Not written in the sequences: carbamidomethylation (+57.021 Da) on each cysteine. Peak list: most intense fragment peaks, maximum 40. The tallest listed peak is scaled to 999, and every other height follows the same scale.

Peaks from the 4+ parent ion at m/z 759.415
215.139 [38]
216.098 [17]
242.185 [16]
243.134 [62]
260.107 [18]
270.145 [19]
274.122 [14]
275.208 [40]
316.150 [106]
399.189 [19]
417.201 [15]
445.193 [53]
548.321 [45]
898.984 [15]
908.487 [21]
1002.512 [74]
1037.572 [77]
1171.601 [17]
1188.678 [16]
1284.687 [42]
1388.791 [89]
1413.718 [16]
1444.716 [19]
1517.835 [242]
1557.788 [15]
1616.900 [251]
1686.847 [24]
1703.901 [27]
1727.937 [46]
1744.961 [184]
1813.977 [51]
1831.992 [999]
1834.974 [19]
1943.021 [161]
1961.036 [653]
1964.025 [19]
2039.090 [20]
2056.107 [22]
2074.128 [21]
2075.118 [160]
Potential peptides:
  MQIFVKTLTGKTITLEVEPSDTIENVK - 60%
  none of these - 40%
Observed mass: 3033.631 Da
Fragment ions:
215.139 [38] (n/a)
216.098 [17] (n/a)
242.185 [16] (n/a)
243.134 [62] (n/a)
260.107 [18] (b2)
270.145 [19] (n/a)
274.122 [14] (n/a)
275.208 [40] (n/a)
316.150 [106] (n/a)
399.189 [19] (n/a)
417.201 [15] (n/a)
445.193 [53] (n/a)
548.321 [45] (n/a)
898.984 [15] (n/a)
908.487 [21] (n/a)
1002.512 [74] (y9)
1037.572 [77] (n/a)
1171.601 [17] (n/a)
1188.678 [16] (n/a)
1284.687 [42] (n/a)
1388.791 [89] (n/a)
1413.718 [16] (n/a)
1444.716 [19] (n/a)
1517.835 [242] (n/a)
1557.788 [15] (n/a)
1616.900 [251] (n/a)
1686.847 [24] (y15)
1703.901 [27] (n/a)
1727.937 [46] (n/a)
1744.961 [184] (n/a)
1813.977 [51] (n/a)
1831.992 [999] (n/a)
1834.974 [19] (n/a)
1943.021 [161] (n/a)
1961.036 [653] (n/a)
1964.025 [19] (n/a)
2039.090 [20] (n/a)
2056.107 [22] (y19-18)
2074.128 [21] (y19)
2075.118 [160] (n/a)
Probable co-eluting peptide: SDLESQVESLREELICLKK (3+), giving 275.208 -> y2 | 316.150 -> b3 | 445.193 -> b4 | 548.321 -> y4 | 1188.678 -> y9 | 1388.791 -> y11 | 1517.835 -> y12 | 1616.900 -> y13 | 1744.961 -> y14 | 1831.992 -> y15 | 1961.036 -> y16

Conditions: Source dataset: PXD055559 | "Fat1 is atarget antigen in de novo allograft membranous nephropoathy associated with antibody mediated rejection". The biological material was derived from Homo sapiens. Sample conditions: material: kidney allograft glomeruli (laser-microdissected, FFPE). Digestion of the proteins employed trypsin. Source instrument: Q Exactive.